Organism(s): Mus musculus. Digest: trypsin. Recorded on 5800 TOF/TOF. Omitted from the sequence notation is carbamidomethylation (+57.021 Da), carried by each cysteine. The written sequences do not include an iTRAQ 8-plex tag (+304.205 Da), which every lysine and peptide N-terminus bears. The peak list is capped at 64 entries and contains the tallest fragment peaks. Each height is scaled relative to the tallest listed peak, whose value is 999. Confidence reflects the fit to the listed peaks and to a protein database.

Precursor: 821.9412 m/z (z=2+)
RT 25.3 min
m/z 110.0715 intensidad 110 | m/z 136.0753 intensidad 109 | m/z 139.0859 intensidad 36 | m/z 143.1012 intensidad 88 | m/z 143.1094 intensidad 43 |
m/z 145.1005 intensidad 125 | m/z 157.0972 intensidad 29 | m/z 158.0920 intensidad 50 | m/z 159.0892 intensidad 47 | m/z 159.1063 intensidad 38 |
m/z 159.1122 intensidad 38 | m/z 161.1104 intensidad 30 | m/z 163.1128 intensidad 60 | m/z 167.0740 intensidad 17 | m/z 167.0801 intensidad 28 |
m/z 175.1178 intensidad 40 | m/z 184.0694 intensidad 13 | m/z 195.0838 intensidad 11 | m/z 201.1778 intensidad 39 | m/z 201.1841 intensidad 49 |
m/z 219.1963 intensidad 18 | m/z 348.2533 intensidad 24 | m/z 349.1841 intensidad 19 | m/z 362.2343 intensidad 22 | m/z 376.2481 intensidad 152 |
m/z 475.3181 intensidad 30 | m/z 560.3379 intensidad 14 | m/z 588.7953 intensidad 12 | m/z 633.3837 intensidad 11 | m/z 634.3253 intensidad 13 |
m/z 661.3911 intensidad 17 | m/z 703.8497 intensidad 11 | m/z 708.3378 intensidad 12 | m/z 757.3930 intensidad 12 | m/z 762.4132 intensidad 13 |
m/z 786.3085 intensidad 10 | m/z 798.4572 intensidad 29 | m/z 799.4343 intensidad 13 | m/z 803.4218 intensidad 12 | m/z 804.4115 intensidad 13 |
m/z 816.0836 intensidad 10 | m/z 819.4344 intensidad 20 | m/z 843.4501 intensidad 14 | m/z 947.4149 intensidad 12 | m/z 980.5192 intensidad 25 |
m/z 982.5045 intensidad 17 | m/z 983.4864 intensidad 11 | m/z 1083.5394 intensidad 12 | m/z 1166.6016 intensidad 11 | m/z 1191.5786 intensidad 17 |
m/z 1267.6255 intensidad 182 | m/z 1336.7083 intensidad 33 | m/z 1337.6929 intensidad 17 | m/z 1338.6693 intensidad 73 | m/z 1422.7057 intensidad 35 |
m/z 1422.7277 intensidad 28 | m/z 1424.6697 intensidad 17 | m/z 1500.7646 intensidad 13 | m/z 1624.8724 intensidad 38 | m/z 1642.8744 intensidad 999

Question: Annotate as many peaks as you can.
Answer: 175.12 y1; 349.18 y3; 762.41 y8; 819.43 y9; 982.50 y10; 1083.54 y11; 1267.63 y13; 634.33 y13(2+); 376.25 b1; 560.34 b3; 661.39 b4; 158.09 y1-NH3; 348.25 a1; 1642.87 precursor; 136.08 Y immonium

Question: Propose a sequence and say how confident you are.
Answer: APSTYGGGLSVSSR (0.99)

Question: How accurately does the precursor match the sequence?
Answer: That is an error of +3.0 ppm, since the calculated m/z is 821.9387.